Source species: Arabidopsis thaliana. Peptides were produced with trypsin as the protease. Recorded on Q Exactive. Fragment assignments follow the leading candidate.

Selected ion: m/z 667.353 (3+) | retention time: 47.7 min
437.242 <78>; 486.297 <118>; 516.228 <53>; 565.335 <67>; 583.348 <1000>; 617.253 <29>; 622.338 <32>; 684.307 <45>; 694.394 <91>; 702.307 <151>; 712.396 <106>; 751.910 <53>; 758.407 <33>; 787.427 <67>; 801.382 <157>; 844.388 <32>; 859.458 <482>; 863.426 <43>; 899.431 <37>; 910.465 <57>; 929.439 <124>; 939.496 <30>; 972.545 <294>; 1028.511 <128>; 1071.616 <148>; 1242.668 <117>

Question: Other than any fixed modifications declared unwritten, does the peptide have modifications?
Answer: No modifications to list.

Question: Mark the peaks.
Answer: 437.242 (int(PPEI)) | 486.297 (y4) | 516.228 (b5) | 565.335 (y5-H2O) | 583.348 (y5) | 684.307 (b6-H2O) | 702.307 (b6) | 712.396 (y6) | 801.382 (b7) | 859.458 (y7) | 929.439 (b8) | 972.545 (y8) | 1028.511 (b9) | 1071.616 (y9)

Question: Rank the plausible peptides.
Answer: ALDSEWVQVIFEPPEIK
Posterior probability: 99%

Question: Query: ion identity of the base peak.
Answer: Assignment for m/z 583.348: y5, i.e. the last 5 residues (PPEIK), charge 1+.

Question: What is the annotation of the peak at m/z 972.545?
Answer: At m/z 972.545: y8, corresponding to the last 8 residues (IFEPPEIK), charge 1+.

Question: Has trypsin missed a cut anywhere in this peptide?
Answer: No, none.

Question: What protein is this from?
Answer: Probable plastid-lipid-associated protein 8, chloroplastic (PAP8, Q941D3), residues 181 to 197 (not unique: other genes encoding it, 2).